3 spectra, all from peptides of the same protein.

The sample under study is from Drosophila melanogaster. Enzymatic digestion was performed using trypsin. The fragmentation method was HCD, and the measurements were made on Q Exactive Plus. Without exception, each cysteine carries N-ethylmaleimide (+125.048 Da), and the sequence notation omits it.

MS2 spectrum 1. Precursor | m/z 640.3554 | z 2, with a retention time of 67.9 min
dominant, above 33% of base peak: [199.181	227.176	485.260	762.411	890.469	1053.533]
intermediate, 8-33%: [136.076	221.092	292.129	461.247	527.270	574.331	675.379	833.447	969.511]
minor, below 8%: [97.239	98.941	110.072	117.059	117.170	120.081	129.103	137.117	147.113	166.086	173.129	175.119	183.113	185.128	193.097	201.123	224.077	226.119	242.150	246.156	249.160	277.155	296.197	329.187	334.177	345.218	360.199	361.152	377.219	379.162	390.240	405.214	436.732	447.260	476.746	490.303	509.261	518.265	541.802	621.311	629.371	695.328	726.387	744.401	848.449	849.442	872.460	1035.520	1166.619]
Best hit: IIYGASTLTNAR
Reliability: very strong
Labelled peaks: 136.076 (immonium Y) | 175.119 (y1) | 193.097 (internal-YG-CO) | 199.181 (a2) | 221.092 (internal-YG) | 227.176 (b2) | 246.156 (y2) | 249.160 (internal-IY-CO) | 277.155 (internal-IY) | 292.129 (internal-YGA) | 329.187 (y6-H2O²⁺) | 334.177 (internal-IYG) | 360.199 (y3) | 379.162 (internal-YGAS) | 390.240 (b3) | 405.214 (internal-IYGA) | 436.732 (y9-H2O²⁺) | 447.260 (b4) | 461.247 (y4) | 518.265 (y10-H2O²⁺) | 527.270 (y10²⁺) | 574.331 (y5) | 675.379 (y6) | 744.401 (y7-H2O) | 762.411 (y7) | 833.447 (y8) | 872.460 (y9-H2O) | 890.469 (y9) | 1035.520 (y10-H2O) | 1053.533 (y10) | 1166.619 (y11)

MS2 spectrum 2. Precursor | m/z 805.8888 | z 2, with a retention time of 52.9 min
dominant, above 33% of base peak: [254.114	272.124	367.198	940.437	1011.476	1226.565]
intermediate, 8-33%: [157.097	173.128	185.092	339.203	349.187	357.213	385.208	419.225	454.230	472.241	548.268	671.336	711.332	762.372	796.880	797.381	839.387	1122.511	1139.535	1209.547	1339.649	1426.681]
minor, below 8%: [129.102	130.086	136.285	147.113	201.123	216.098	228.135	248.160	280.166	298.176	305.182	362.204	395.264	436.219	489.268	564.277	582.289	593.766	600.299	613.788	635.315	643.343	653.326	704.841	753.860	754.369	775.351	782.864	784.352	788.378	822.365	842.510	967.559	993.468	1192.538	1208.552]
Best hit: SPSISQATQYEGGGTK
Reliability: very strong
Labelled peaks: 129.102 (y1-H2O) | 130.086 (y1-NH3) | 147.113 (y1) | 157.097 (a2) | 173.128 (internal-SI-CO) | 185.092 (b2) | 201.123 (internal-SI) | 216.098 (internal-SQ) | 248.160 (y2) | 254.114 (b3-H2O) | 272.124 (b3) | 280.166 (internal-PSI-H2O) | 298.176 (internal-PSI) | 305.182 (y3) | 357.213 (a4) | 362.204 (y4) | 367.198 (b4-H2O) | 385.208 (b4) | 419.225 (y5) | 454.230 (b5-H2O) | 472.241 (b5) | 548.268 (y6) | 582.289 (b6-H2O) | 600.299 (b6) | 613.788 (y12²⁺) | 643.343 (a7) | 653.326 (b7-H2O) | 671.336 (b7) | 704.841 (y14-H2O²⁺) | 711.332 (y7) | 753.860 (y15-NH3²⁺) | 754.369 (b8-H2O) | 762.372 (y15²⁺) | 796.880 (prec-H2O²⁺) | 797.381 (prec-NH3²⁺) | 822.365 (y8-NH3) | 839.387 (y8) | 940.437 (y9) | 993.468 (y10-H2O) | 1011.476 (y10) | 1122.511 (y11-NH3) | 1139.535 (y11) | 1192.538 (b11) | 1208.552 (y12-H2O) | 1209.547 (y12-NH3) | 1226.565 (y12) | 1339.649 (y13) | 1426.681 (y14)

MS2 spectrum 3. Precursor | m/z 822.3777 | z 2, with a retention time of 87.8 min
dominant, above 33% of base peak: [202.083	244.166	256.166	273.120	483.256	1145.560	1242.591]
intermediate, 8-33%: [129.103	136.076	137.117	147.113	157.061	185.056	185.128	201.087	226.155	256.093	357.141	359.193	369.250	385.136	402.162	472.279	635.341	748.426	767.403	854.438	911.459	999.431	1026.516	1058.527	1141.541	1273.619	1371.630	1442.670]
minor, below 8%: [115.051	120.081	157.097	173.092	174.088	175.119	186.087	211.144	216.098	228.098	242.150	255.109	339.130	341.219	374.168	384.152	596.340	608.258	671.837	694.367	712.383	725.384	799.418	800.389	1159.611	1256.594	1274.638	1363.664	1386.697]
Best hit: SNAETDDYLYLDPK
Reliability: very strong
Labelled peaks: 129.103 (y1-H2O) | 136.076 (immonium Y) | 147.113 (y1) | 173.092 (internal-AE-CO) | 174.088 (a2) | 185.056 (b2-NH3) | 186.087 (internal-NA) | 201.087 (internal-AE) | 202.083 (b2) | 226.155 (y2-H2O) | 244.166 (y2) | 255.109 (b3-H2O) | 256.093 (b3-NH3) | 273.120 (b3) | 359.193 (y3) | 374.168 (a4) | 384.152 (b4-H2O) | 385.136 (b4-NH3) | 402.162 (b4) | 472.279 (y4) | 635.341 (y5) | 748.426 (y6) | 1026.516 (y8) | 1141.541 (y9) | 1242.591 (y10) | 1371.630 (y11) | 1442.670 (y12)

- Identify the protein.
  Protein sly1 homolog (Slh, Q24179).

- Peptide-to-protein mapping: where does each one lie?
  SPSISQATQYEGGGTK (486-501), SNAETDDYLYLDPK (545-558), IIYGASTLTNAR (608-619).

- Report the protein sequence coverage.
  Together they cover 42 out of 639 residues (7%).